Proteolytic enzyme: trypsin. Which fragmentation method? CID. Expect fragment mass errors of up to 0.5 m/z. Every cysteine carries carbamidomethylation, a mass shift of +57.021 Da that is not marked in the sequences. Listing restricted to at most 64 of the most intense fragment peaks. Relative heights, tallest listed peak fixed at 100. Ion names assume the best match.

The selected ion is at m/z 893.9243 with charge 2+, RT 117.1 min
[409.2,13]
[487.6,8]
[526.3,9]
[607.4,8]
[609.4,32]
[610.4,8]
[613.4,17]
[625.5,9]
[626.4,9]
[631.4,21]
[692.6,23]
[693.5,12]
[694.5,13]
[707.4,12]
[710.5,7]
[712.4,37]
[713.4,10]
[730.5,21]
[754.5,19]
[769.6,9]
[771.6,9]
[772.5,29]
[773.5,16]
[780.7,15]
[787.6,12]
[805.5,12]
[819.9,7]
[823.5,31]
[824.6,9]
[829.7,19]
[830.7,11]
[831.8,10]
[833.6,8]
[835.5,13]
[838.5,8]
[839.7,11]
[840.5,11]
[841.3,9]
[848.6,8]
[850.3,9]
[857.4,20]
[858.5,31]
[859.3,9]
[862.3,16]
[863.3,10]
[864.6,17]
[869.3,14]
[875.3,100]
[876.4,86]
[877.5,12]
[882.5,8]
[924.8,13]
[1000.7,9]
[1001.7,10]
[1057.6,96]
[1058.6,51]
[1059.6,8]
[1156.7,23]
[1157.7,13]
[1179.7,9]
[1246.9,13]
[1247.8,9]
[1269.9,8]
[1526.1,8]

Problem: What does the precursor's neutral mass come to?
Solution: The m/z less the proton mass (1.00728), all multiplied by 2, is 1785.834 Da.

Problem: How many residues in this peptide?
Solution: Length: 16 residues.

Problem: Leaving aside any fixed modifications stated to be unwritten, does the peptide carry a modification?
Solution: Yes, the peptide carries oxidation on M14.

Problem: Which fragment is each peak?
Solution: y(3) +M(+15.99)KD at 409.2 | y(5) +SL at 609.4 | y(6) +Y at 772.5 | y(8) +ID at 1000.7 | y(9) +G at 1057.6 | y(10) +V at 1156.7 | y(11) +L at 1269.9 | b(6) at 631.4 | b(7) +V at 730.5 | b(8) +G at 787.6 | y(6)-H2O at 754.5 | b(6)-H2O at 613.4 | b(7)-H2O at 712.4 | b(8)-H2O at 769.6 | b(9)-H2O at 882.5 | y(5) isotope at 610.4 | b(7)-H2O isotope at 713.4 | y(6) isotope at 773.5 | y(9) isotope at 1058.6 | y(10) isotope at 1157.7

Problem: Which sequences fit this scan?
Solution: SSVDELVGIDYSLM(+15.99)KD (confidence 0.99)